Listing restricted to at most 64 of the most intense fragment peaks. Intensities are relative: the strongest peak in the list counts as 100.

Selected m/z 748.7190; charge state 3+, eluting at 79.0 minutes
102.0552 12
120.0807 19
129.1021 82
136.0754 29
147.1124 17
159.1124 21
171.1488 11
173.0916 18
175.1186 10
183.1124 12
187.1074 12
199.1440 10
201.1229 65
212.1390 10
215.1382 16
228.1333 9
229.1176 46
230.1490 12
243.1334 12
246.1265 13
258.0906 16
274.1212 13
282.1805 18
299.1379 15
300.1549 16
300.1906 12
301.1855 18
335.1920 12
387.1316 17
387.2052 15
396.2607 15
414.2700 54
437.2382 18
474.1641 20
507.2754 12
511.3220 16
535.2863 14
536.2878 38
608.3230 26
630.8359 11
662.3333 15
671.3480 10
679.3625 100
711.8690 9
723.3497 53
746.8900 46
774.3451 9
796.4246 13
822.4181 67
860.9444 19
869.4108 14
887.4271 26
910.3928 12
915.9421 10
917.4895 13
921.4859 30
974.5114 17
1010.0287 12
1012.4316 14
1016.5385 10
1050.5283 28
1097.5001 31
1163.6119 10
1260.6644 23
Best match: ATKIPC(cam)ESPPLEVVDTTASTK
Match confidence: 0.99
PTMs: carbamidomethylation on C6 | Chemical formula: C96H162N24O35S | Precursor error: -0.2 ppm | Explained intensity: 66% | Source protein: Proliferation marker protein Ki-67 (MKI67, P46013) | Residues: 2701-2721 | Organism: Homo sapiens | Measured neutral mass: 2243.135 Da | Order taken from the database: A1-T2, E7-S8, T17-A18, S19-T20
Fragment matches: 147.11 y1 | 335.19 y3 | 507.28 y5 | 608.32 y6 | 723.35 y7 | 822.42 y8 | 921.49 y9 | 1050.53 y10 | 1163.61 y11 | 1260.66 y12 | 630.84 y12(2+) | 679.36 y13(2+) | 915.94 y17(2+) | 173.09 b2 | 301.19 b3 | 414.27 b4 | 511.32 b5 | 671.35 b6 | 887.43 b8 | 662.33 b12(2+) | 711.87 b13(2+) | 129.10 y1-18 | 230.15 y2-18 | 396.26 b4-18 | 869.41 b8-18 | 171.15 internal VV-28 | 199.14 internal VV | 201.12 internal EV-28 | 215.14 internal LE-28 | 229.12 internal EV | 243.13 internal LE | 258.09 internal PC(cam) | 387.13 internal PC(cam)E | 437.24 internal PPLE | 474.16 internal PC(cam)ES | 102.06 Imm-E

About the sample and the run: The sample under study is from Homo sapiens. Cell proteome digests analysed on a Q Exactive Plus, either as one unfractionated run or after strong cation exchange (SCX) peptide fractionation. The sample: method: strong cation exchange fractionation; extract: strong cation exchange peptide fraction; fraction: SCX fraction 4. enzyme=trypsin. Fragmentation was done with HCD.